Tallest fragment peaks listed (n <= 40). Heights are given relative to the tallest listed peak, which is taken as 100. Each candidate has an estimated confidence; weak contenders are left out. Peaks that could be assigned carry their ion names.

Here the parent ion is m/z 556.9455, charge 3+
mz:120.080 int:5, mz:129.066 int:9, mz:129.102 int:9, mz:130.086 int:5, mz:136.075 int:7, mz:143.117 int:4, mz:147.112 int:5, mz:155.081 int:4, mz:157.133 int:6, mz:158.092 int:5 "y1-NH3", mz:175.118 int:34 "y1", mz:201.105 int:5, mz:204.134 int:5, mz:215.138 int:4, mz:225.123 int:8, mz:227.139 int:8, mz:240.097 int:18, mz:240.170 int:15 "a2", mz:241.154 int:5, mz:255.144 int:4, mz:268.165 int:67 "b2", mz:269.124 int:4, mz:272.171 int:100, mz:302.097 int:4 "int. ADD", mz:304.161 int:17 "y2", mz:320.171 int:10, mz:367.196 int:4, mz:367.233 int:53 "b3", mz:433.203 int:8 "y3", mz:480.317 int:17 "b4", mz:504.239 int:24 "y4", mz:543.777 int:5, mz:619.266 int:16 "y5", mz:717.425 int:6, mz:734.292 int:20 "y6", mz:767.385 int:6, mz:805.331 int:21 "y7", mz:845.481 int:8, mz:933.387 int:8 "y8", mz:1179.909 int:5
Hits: {"(+26.02)-IQVLQQQADDAEER": "90%"}
PTMs: an acetaldehyde adduct on the N-terminus
Mass error: +1.9 ppm
Bond coverage: 11 of 13
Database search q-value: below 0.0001
Neutral mass: 1667.815 Da
Residues the ladder does not order: I1-Q2

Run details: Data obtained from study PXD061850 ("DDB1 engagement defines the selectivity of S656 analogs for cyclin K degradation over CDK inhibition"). The biological material was derived from Homo sapiens. Conditions of this sample: strain: OCI-AML5; material: cells. Protein cleavage by trypsin. Setup: Q Exactive HF, HCD.